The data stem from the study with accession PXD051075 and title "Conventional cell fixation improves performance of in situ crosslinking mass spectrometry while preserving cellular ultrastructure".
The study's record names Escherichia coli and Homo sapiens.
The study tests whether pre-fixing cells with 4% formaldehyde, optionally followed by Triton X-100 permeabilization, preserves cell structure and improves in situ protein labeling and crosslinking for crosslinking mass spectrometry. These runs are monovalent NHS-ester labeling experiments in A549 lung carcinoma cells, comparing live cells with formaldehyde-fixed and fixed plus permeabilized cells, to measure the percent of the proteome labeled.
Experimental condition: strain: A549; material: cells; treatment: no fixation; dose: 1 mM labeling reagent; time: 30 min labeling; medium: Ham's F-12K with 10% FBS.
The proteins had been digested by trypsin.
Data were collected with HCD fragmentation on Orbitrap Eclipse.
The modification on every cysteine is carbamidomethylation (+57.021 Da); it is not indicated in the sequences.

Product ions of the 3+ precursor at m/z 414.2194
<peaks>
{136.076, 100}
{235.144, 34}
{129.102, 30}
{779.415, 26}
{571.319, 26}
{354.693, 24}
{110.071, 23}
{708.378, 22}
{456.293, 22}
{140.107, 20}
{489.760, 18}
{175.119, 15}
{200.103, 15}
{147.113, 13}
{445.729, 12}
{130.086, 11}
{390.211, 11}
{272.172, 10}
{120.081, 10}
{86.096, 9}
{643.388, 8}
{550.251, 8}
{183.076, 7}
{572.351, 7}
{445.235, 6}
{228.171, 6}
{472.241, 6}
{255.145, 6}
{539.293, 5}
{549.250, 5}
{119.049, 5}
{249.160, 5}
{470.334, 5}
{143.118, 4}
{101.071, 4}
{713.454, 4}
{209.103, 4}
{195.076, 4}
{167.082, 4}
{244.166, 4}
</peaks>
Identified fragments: y1 at 175.119; y2 at 272.172; y3 at 456.293; y4 at 571.319; y5 at 708.378; y5^2 at 354.693; y6 at 779.415; y6^2 at 390.211; y8^2 at 489.760; y9^2 at 539.293; y2-17 at 255.145; y7-18^2 at 445.235; y7-17^2 at 445.729; a2 at 235.144; AQ internal at 200.103; AH internal at 209.103; immonium Q at 101.071; immonium H at 110.071; immonium Y at 136.076
Plausible peptides:
* YVAQAHDK(prop)PR | 0.90
Calculated mass: 1239.6360 Da
Error: +0.3 ppm
Share of listed intensity explained: 69%
Backbone bonds with an ion: 8 of 9
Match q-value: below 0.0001
From protein: Heat shock protein 75 kDa, mitochondrial (TRAP1, Q12931)
Precursor neutral mass: 1239.636 Da